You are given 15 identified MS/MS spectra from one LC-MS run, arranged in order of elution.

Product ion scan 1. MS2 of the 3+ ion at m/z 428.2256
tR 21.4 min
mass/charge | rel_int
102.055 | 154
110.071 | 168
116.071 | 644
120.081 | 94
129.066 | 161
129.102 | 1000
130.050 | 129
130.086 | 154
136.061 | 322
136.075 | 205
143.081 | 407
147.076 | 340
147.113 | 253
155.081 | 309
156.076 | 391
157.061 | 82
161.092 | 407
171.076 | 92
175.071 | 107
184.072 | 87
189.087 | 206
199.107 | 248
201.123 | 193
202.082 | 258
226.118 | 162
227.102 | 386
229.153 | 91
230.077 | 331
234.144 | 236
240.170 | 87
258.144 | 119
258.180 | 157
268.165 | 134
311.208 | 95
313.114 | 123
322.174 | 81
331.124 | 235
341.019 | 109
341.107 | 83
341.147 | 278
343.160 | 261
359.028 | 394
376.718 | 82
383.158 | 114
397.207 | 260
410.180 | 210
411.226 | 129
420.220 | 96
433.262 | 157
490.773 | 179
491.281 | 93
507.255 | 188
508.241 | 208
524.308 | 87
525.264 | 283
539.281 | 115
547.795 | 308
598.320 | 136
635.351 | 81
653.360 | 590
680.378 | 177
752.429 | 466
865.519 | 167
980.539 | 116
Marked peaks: {"129.102": "y1-18", "130.086": "y1-17", "136.075": "Imm-Y", "147.113": "y1", "161.092": "a2", "171.076": "b2-18", "189.087": "b2", "199.107": "y3(2+)", "234.144": "y2", "313.114": "internal TND-18", "331.124": "internal TND", "343.160": "internal NDL", "376.718": "y6(2+)", "397.207": "y3", "420.220": "internal KQY", "433.262": "y7(2+)", "490.773": "y8(2+)", "507.255": "y4-18", "508.241": "y4-17", "525.264": "y4", "539.281": "y9-17(2+)", "547.795": "y9(2+)", "598.320": "y10(2+)", "635.351": "y5-18", "653.360": "y5", "752.429": "y6", "865.519": "y7", "980.539": "y8"}
Peptide: STNDLVKQYSK
ID confidence: secure, 99%
Chemical formula: C55H91N15O20
Calculated mass: 1281.6565 Da
Observed mass: 1281.655 Da

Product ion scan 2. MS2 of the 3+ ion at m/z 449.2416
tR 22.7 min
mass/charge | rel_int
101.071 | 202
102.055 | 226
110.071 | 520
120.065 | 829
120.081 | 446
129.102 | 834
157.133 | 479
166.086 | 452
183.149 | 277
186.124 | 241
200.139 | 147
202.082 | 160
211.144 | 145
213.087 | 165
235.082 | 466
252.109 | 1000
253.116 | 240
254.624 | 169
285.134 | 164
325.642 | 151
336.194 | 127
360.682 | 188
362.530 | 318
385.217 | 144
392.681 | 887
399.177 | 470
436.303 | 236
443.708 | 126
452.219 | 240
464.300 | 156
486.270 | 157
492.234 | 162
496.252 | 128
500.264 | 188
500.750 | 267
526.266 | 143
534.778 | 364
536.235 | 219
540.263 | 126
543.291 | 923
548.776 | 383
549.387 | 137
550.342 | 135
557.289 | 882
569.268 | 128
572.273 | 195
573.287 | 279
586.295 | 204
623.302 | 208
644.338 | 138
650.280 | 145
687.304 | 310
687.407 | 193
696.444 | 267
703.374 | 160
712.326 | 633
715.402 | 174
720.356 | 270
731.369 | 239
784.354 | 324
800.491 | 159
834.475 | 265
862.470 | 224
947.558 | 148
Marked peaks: {"102.055": "y1-18", "110.071": "Imm-H", "120.065": "y1", "120.081": "Imm-F", "235.082": "b2-17", "252.109": "b2", "325.642": "b5(2+)", "399.177": "b3", "443.708": "b7-17(2+)", "452.219": "b7(2+)", "464.300": "internal PRPI", "492.234": "b8-17(2+)", "500.750": "b8(2+)", "536.235": "b4", "548.776": "b9-17(2+)", "557.289": "b9(2+)", "650.280": "b5", "696.444": "y6"}
Peptide: NHFHNPRPIIT
ID confidence: secure, 99%
Chemical formula: C61H92N20O15
Calculated mass: 1344.7051 Da
Observed mass: 1344.703 Da

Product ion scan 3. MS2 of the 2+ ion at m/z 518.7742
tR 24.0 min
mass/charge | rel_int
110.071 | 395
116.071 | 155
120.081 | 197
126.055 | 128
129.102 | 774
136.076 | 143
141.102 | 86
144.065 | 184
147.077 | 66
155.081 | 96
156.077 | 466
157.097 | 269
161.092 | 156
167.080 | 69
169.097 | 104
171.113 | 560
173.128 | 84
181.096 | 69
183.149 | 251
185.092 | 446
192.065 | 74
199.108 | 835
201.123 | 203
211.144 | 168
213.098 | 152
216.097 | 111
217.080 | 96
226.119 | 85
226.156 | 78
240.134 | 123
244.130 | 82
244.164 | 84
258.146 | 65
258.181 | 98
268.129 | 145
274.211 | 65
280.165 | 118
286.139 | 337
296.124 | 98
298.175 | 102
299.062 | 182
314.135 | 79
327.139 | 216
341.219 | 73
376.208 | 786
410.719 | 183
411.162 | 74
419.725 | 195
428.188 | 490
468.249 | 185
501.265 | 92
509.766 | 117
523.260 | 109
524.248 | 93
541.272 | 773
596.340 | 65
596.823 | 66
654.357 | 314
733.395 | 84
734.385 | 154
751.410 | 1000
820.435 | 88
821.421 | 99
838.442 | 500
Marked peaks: {"110.071": "Imm-H", "156.077": "y1", "157.097": "internal PS-28", "167.080": "internal PS-18", "171.113": "a2", "181.096": "b2-18", "183.149": "internal PI-28", "185.092": "internal PS", "199.108": "b2", "211.144": "internal PI", "213.098": "y2", "216.097": "internal TN", "258.146": "a3", "268.129": "b3-18", "280.165": "internal SPI-18", "286.139": "b3", "298.175": "internal SPI", "327.139": "y3", "376.208": "y7(2+)", "410.719": "y8-18(2+)", "411.162": "y4-17", "419.725": "y8(2+)", "428.188": "y4", "468.249": "y9(2+)", "509.766": "prec-18(2+)", "523.260": "y5-18", "524.248": "y5-17", "541.272": "y5", "596.340": "internal PILTNG", "654.357": "y6", "733.395": "y7-18", "734.385": "y7-17", "751.410": "y7", "820.435": "y8-18", "821.421": "y8-17", "838.442": "y8"}
Peptide: TPSPILTNGH
ID confidence: secure, 99%
Chemical formula: C45H73N13O15
Calculated mass: 1035.5349 Da
Observed mass: 1035.534 Da

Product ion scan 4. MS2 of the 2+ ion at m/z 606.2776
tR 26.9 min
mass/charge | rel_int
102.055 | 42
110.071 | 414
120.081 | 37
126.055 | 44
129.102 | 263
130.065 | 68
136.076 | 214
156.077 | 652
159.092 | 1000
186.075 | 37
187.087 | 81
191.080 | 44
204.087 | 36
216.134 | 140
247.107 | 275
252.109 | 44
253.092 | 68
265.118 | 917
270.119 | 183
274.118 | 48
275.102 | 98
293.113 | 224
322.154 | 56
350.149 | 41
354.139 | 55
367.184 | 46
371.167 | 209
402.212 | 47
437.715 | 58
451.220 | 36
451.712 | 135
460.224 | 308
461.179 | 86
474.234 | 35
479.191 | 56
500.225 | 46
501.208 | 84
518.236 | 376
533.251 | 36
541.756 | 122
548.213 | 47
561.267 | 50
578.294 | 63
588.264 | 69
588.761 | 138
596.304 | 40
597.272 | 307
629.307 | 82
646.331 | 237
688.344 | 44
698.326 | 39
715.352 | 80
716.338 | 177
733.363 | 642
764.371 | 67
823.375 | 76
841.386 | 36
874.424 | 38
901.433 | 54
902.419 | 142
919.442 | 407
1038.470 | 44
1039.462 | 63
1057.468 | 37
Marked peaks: {"102.055": "a1", "110.071": "Imm-H", "120.081": "Imm-F", "136.076": "Imm-Y", "156.077": "y1", "159.092": "Imm-W", "216.134": "internal SK", "252.109": "y2-18", "253.092": "y2-17", "265.118": "a2", "270.119": "y2", "274.118": "internal WS", "275.102": "b2-18", "293.113": "b2", "322.154": "internal YW-28", "350.149": "internal YW", "354.139": "y3-17", "367.184": "y6(2+)", "371.167": "y3", "402.212": "internal WSK", "451.220": "y7-18(2+)", "451.712": "y7-17(2+)", "460.224": "y7(2+)", "461.179": "b3-18", "479.191": "b3", "500.225": "y4-18", "501.208": "y4-17", "518.236": "y4", "541.756": "y8(2+)", "548.213": "b4-18", "597.272": "prec-18(2+)", "629.307": "y5-17", "646.331": "y5", "715.352": "y6-18", "716.338": "y6-17", "733.363": "y6", "823.375": "b6-18", "841.386": "b6", "901.433": "y7-18", "902.419": "y7-17", "919.442": "y7", "1038.470": "b8-18"}
Peptide: EYWSKFTNH
ID confidence: secure, 99%
Chemical formula: C57H74N14O16
Calculated mass: 1210.5407 Da
Observed mass: 1210.541 Da

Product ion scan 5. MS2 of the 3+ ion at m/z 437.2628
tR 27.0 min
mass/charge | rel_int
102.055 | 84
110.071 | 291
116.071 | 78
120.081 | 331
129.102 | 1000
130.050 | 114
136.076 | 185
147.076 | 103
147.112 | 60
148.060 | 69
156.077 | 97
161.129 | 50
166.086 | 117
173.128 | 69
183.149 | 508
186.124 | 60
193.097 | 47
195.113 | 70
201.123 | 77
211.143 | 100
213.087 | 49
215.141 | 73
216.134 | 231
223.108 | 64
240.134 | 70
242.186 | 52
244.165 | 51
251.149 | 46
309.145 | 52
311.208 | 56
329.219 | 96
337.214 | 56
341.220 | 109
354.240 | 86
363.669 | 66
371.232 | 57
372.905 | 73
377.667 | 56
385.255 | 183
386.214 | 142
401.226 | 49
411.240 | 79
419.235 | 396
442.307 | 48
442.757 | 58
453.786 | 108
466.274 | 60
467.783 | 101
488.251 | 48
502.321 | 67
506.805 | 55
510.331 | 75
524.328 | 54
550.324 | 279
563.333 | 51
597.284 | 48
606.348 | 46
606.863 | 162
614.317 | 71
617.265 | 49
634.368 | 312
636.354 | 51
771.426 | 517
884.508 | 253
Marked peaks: {"110.071": "Imm-H", "120.081": "Imm-F", "166.086": "y1", "183.149": "a2", "211.143": "b2", "311.208": "internal ISK-18", "329.219": "internal ISK", "386.214": "y6(2+)", "442.757": "y7(2+)", "466.274": "internal SKIH", "506.805": "y8(2+)", "550.324": "y9(2+)", "563.333": "y4", "606.863": "y10(2+)", "634.368": "y5", "771.426": "y6", "884.508": "y7"}
Peptide: PISKIHARQIF
ID confidence: secure, 99%
Chemical formula: C61H100N18O14
Calculated mass: 1308.7666 Da
Observed mass: 1308.767 Da

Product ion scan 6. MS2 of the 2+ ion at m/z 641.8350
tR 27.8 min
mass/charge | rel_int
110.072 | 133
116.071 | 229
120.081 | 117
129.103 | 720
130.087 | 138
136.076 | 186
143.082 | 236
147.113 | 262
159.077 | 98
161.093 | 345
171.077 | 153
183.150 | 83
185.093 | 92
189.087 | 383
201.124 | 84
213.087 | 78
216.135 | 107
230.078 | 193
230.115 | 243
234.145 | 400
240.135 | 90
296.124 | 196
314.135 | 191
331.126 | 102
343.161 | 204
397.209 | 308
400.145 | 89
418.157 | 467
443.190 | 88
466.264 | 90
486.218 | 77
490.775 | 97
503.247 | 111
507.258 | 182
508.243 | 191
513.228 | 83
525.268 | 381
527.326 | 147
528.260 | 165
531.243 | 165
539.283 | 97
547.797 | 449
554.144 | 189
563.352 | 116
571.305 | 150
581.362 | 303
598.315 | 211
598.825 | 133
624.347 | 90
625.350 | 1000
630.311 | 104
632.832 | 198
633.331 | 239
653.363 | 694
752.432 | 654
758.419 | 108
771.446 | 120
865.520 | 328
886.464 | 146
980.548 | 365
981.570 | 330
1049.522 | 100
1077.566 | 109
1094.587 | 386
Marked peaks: {"129.103": "y1-18", "130.087": "y1-17", "136.076": "Imm-Y", "147.113": "y1", "161.093": "a2", "171.077": "b2-18", "189.087": "b2", "216.135": "y2-18", "230.078": "internal ND", "234.145": "y2", "331.126": "internal TND", "343.161": "internal NDL", "397.209": "y3", "400.145": "b4-18", "418.157": "b4", "490.775": "y8(2+)", "503.247": "a5", "507.258": "y4-18", "508.243": "y4-17", "513.228": "b5-18", "525.268": "y4", "531.243": "b5", "539.283": "y9-17(2+)", "547.797": "y9(2+)", "598.315": "y10(2+)", "630.311": "b6", "632.832": "prec-18(2+)", "633.331": "prec-18(2+) M+1", "653.363": "y5", "752.432": "y6", "865.520": "y7", "886.464": "b8", "980.548": "y8", "1049.522": "b9", "1077.566": "y9-17", "1094.587": "y9"}
Peptide: STNDLVKQYSK
ID confidence: secure, 99%
Chemical formula: C55H91N15O20
Calculated mass: 1281.6565 Da
Observed mass: 1281.655 Da

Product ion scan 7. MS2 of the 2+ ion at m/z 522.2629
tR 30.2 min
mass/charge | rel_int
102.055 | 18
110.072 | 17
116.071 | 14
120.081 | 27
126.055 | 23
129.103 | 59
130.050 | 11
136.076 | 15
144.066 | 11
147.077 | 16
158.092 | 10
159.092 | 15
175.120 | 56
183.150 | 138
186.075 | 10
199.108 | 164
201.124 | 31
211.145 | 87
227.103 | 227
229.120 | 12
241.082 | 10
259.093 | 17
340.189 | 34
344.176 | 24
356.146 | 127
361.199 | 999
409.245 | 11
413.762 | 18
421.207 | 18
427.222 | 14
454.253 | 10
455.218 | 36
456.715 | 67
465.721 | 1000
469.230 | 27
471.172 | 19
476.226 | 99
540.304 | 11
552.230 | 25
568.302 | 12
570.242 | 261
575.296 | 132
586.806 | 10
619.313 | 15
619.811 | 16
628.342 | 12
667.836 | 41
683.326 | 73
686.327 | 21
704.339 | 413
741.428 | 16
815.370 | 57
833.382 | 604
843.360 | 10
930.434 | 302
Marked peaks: {"102.055": "Imm-E", "158.092": "y1-17", "159.092": "Imm-W", "175.120": "y1", "183.150": "a2", "199.108": "internal PE-28", "201.124": "internal EV-28", "211.145": "b2", "227.103": "internal PE", "229.120": "internal EV", "241.082": "internal EE-18", "259.093": "internal EE", "340.189": "b3", "344.176": "y2-17", "356.146": "internal PEE", "361.199": "y2", "455.218": "internal PEEV", "456.715": "y7-18(2+)", "465.721": "y7(2+)", "469.230": "b4", "476.226": "y3", "540.304": "a5", "568.302": "b5", "570.242": "internal PEEVD", "575.296": "y4", "683.326": "b6", "686.327": "y5-18", "704.339": "y5", "815.370": "y6-18", "833.382": "y6", "930.434": "y7"}
Peptide: LPEEVDWR
ID confidence: secure, 98%
Chemical formula: C47H70N12O15
Calculated mass: 1042.5084 Da
Observed mass: 1042.511 Da

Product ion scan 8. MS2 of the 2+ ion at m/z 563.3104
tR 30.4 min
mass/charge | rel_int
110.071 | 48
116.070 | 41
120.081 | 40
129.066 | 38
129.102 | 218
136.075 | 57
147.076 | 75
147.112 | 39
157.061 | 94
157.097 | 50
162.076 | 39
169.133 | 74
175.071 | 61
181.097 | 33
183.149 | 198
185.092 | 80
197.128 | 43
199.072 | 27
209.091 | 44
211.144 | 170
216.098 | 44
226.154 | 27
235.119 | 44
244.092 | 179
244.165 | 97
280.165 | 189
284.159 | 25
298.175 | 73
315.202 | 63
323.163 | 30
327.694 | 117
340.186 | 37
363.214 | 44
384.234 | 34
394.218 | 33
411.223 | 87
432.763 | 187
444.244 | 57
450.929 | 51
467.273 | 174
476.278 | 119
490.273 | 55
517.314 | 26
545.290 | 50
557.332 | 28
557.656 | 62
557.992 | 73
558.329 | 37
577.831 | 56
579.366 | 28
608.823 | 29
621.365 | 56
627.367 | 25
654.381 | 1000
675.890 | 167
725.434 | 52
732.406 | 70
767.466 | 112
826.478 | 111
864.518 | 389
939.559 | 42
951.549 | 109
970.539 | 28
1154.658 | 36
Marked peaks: {"129.102": "y1-18", "147.076": "a2", "147.112": "y1", "157.061": "b2-18", "157.097": "internal SP-28", "175.071": "b2", "183.149": "internal PL-28", "185.092": "internal SP", "211.144": "internal PL", "226.154": "y2-18", "244.092": "b3-18", "244.165": "y2", "298.175": "y3-17", "315.202": "y3", "327.694": "y6(2+)", "340.186": "internal PIE", "384.234": "y7(2+)", "411.223": "internal PIEA", "432.763": "y8(2+)", "444.244": "y4", "467.273": "y9-18(2+)", "476.278": "y9(2+)", "557.332": "y5", "654.381": "y6", "767.466": "y7", "864.518": "y8", "951.549": "y9"}
Peptide: SSSPLPIEAPK
ID confidence: secure, 99%
Chemical formula: C50H84N12O17
Calculated mass: 1124.6077 Da
Observed mass: 1124.606 Da

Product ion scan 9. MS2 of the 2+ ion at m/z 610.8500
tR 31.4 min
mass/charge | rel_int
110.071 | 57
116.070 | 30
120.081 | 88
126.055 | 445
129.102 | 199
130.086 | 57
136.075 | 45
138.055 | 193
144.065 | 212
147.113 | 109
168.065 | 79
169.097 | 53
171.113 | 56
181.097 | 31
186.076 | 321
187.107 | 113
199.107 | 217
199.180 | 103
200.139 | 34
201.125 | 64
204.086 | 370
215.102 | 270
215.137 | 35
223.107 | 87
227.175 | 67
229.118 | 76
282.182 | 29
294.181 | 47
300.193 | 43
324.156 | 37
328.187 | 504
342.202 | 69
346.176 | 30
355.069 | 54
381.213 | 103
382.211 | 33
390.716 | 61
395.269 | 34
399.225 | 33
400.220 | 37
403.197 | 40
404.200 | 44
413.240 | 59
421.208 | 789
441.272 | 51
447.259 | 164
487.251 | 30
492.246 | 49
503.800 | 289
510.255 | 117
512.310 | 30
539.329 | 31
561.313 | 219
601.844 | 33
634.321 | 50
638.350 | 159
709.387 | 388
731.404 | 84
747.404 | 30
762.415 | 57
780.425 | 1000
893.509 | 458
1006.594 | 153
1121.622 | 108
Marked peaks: {"120.081": "Imm-F", "129.102": "y1-18", "130.086": "y1-17", "147.113": "y1", "187.107": "a2", "199.180": "internal LL-28", "200.139": "internal AK", "201.125": "internal DL-28", "215.102": "b2", "227.175": "internal LL", "229.118": "internal DL", "294.181": "y2", "300.193": "a3", "328.187": "b3", "342.202": "internal DLL", "381.213": "y3", "390.716": "y7(2+)", "400.220": "internal AAKE", "413.240": "internal DLLA", "441.272": "b4", "447.259": "y8(2+)", "492.246": "y4-18", "503.800": "y9(2+)", "510.255": "y4", "512.310": "b5", "561.313": "y10(2+)", "601.844": "prec-18(2+)", "638.350": "y5", "709.387": "y6", "762.415": "y7-18", "780.425": "y7", "893.509": "y8", "1006.594": "y9", "1121.622": "y10"}
Peptide: VDLLAAKESFK
ID confidence: secure, 99%
Chemical formula: C56H93N13O17
Calculated mass: 1219.6812 Da
Observed mass: 1219.685 Da

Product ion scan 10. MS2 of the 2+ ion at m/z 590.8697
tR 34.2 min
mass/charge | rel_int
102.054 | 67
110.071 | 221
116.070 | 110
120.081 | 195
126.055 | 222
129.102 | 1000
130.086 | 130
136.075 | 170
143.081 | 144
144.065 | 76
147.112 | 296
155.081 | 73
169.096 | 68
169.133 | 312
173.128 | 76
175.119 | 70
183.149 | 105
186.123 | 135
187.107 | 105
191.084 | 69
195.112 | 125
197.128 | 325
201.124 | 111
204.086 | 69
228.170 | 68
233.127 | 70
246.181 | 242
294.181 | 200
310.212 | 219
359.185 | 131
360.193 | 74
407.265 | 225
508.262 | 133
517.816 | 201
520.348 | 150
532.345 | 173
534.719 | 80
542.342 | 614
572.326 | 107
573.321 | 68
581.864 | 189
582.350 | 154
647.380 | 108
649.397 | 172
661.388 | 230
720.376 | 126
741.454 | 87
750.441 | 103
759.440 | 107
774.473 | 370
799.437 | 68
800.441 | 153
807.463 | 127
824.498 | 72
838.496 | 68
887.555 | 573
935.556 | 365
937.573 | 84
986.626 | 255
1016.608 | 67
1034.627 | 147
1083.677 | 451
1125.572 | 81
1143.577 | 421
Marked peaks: {"102.054": "Imm-E", "129.102": "y1-18", "130.086": "y1-17", "147.112": "y1", "169.133": "internal PV-28", "186.123": "internal GK", "195.112": "b2", "197.128": "internal PV", "228.170": "y2-18", "246.181": "y2", "294.181": "b3", "310.212": "internal PVL", "407.265": "b4", "517.816": "b10(2+)", "520.348": "b5", "532.345": "y5", "542.342": "y10(2+)", "581.864": "prec-18(2+)", "582.350": "prec-17(2+)", "649.397": "b6", "661.388": "y6", "750.441": "b7", "774.473": "y7", "807.463": "b8", "887.555": "y8", "935.556": "b9", "986.626": "y9", "1016.608": "b10-18", "1034.627": "b10", "1083.677": "y10"}
Peptide: PPVLIETGKVK
ID confidence: secure, 99%
Chemical formula: C55H97N13O15
Calculated mass: 1179.7227 Da
Observed mass: 1179.725 Da

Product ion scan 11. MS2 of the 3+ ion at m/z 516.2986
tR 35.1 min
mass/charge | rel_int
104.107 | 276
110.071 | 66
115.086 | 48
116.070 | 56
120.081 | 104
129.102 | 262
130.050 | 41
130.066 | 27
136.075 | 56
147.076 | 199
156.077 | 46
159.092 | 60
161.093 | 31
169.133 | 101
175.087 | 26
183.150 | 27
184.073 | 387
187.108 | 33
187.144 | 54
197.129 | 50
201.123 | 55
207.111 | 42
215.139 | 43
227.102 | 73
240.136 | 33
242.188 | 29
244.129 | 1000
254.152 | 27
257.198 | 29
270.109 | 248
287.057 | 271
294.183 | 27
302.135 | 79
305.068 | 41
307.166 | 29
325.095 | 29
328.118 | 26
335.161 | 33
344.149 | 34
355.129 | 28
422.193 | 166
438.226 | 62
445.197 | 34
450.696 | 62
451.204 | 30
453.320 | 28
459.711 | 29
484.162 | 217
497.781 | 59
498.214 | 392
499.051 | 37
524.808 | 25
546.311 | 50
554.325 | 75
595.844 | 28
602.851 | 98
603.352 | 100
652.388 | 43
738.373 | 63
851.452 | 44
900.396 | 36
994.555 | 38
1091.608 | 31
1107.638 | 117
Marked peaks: {"129.102": "b2(2+)", "130.050": "y1-17", "147.076": "y1", "227.102": "y2-17", "244.129": "y2", "257.198": "b2", "294.183": "internal PPV", "497.781": "b9(2+)", "554.325": "b10(2+)", "602.851": "b11(2+)", "603.352": "b11(2+) M+1", "652.388": "b12(2+)", "994.555": "b9", "1107.638": "b10"}
Peptide: KKPPVTIDDLPVPQ
ID confidence: probable, 90%
Chemical formula: C71H119N17O21
Calculated mass: 1545.8766 Da
Observed mass: 1545.874 Da

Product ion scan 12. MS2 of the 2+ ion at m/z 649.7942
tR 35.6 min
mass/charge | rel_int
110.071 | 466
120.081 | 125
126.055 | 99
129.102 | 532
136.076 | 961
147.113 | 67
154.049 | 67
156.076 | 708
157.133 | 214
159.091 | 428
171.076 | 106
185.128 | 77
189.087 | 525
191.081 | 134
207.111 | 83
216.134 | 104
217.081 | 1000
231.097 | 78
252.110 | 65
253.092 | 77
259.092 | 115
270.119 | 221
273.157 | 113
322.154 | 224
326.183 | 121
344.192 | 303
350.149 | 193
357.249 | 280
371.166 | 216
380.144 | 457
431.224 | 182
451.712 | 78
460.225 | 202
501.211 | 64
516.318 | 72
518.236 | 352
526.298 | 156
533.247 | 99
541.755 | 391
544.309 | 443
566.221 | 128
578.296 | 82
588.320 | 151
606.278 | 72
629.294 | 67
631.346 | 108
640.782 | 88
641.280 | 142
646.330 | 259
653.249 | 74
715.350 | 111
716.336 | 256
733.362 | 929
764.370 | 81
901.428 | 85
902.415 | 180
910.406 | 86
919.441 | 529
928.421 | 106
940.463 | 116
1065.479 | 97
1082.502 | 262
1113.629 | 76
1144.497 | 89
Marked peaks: {"110.071": "Imm-H", "120.081": "Imm-F", "136.076": "Imm-Y", "156.076": "y1", "159.091": "Imm-W", "189.087": "a2", "216.134": "internal SK", "217.081": "b2", "252.110": "y2-18", "253.092": "y2-17", "270.119": "y2", "322.154": "internal YW-28", "350.149": "internal YW", "371.166": "y3", "380.144": "b3", "451.712": "y7-17(2+)", "460.225": "y7(2+)", "501.211": "y4-17", "518.236": "y4", "533.247": "y8-17(2+)", "541.755": "y8(2+)", "566.221": "b4", "606.278": "y9(2+)", "640.782": "prec-18(2+)", "641.280": "prec-17(2+)", "646.330": "y5", "653.249": "b5", "715.350": "y6-18", "716.336": "y6-17", "733.362": "y6", "901.428": "y7-18", "902.415": "y7-17", "910.406": "b7-18", "919.441": "y7", "928.421": "b7", "1065.479": "y8-17", "1082.502": "y8"}
Peptide: SEYWSKFTNH
ID confidence: secure, 99%
Chemical formula: C60H79N15O18
Calculated mass: 1297.5728 Da
Observed mass: 1297.574 Da

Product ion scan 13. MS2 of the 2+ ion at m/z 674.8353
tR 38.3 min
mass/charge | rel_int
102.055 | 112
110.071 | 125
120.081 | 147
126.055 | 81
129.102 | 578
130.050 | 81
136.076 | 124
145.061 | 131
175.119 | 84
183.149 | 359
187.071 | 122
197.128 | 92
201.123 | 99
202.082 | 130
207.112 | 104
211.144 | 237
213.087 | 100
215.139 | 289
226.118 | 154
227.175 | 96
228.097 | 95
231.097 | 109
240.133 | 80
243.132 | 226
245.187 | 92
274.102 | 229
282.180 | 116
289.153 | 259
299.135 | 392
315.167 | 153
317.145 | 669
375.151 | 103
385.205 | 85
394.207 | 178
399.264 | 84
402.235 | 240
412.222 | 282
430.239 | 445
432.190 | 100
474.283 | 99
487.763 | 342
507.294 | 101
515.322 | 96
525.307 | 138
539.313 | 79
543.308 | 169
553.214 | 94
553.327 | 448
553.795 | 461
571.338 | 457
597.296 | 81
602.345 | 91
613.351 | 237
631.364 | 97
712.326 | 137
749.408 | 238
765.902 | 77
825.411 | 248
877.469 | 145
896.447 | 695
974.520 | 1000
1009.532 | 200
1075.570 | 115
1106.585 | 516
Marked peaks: {"102.055": "Imm-E", "120.081": "Imm-F", "145.061": "b2", "175.119": "y1", "274.102": "b3", "375.151": "b4", "474.283": "y3", "487.763": "y7(2+)", "602.345": "y4", "749.408": "y5", "877.469": "y6", "974.520": "y7", "1075.570": "y8"}
Peptide: SGETPQFQWLR
ID confidence: secure, 99%
Chemical formula: C61H89N17O18
Calculated mass: 1347.6571 Da
Observed mass: 1347.656 Da

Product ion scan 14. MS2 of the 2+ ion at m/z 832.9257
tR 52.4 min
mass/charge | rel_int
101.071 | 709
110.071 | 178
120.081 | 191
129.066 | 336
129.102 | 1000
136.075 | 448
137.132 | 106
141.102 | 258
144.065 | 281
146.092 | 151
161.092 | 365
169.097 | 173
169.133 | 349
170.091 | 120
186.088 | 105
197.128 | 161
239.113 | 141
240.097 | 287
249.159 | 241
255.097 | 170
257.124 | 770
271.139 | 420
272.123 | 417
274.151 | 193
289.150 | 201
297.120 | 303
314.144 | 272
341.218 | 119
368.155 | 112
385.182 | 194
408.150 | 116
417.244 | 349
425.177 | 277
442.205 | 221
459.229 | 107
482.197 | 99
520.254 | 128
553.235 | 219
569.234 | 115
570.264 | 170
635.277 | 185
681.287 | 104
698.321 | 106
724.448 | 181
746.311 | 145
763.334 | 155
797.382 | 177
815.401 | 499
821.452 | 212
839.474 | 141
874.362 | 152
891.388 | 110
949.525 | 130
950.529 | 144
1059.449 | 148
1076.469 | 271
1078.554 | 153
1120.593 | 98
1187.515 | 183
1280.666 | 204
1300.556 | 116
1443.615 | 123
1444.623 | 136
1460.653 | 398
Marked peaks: {"101.071": "a1", "239.113": "b2-18", "240.097": "b2-17", "257.124": "b2", "314.144": "internal QQG", "368.155": "b3-17", "385.182": "b3", "425.177": "b4-17", "442.205": "b4", "553.235": "b5-17", "570.264": "b5", "681.287": "b6-17", "698.321": "b6", "839.474": "y8", "1078.554": "y10-17", "1280.666": "y12"}
Peptide: QQQGQQQLGPGQQQL-[-0.9840]
ID confidence: probable, 90%
Chemical formula: C68H113N25O24
Calculated mass: 1663.8390 Da
Observed mass: 1663.837 Da

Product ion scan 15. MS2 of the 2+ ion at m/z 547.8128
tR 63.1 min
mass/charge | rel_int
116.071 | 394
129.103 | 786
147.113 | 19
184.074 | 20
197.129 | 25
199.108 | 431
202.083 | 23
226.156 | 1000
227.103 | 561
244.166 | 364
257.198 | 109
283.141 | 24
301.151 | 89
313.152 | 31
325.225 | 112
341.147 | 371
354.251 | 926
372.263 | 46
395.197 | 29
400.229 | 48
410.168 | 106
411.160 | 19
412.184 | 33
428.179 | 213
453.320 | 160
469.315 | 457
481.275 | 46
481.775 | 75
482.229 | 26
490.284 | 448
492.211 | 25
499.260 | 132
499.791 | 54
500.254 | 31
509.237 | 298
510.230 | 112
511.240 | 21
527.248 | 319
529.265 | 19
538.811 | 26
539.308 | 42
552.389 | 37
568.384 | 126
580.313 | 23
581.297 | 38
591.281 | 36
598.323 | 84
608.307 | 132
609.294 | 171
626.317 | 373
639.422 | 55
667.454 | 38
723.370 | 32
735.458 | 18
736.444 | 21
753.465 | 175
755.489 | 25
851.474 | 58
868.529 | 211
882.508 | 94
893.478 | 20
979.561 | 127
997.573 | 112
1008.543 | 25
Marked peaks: {"116.071": "y1", "184.074": "internal NS-18", "197.129": "internal VP", "199.108": "a2", "202.083": "internal NS", "226.156": "y2-18", "227.103": "b2", "244.166": "y2", "257.198": "internal KK", "283.141": "internal NSV-18", "301.151": "internal NSV", "313.152": "a3", "325.225": "internal VPK", "341.147": "b3", "354.251": "y3-18", "372.263": "y3", "410.168": "b4-18", "428.179": "b4", "453.320": "internal VPKK", "469.315": "y4", "481.275": "b9-18(2+)", "481.775": "b9-17(2+)", "490.284": "b9(2+)", "509.237": "b5-18", "527.248": "b5", "538.811": "prec-18(2+)", "539.308": "prec-17(2+)", "568.384": "y5", "598.323": "a6", "608.307": "b6-18", "609.294": "b6-17", "626.317": "b6", "667.454": "y6", "723.370": "b7", "868.529": "y8", "979.561": "b9", "997.573": "y9"}
Peptide: PENSVVPKKP
ID confidence: secure, 99%
Chemical formula: C49H83N13O15
Calculated mass: 1093.6132 Da
Observed mass: 1093.611 Da

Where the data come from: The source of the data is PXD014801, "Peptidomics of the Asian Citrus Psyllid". Organism(s): Diaphorina citri. No protease was added before measurement. Acquisition was done on Orbitrap Fusion Lumos.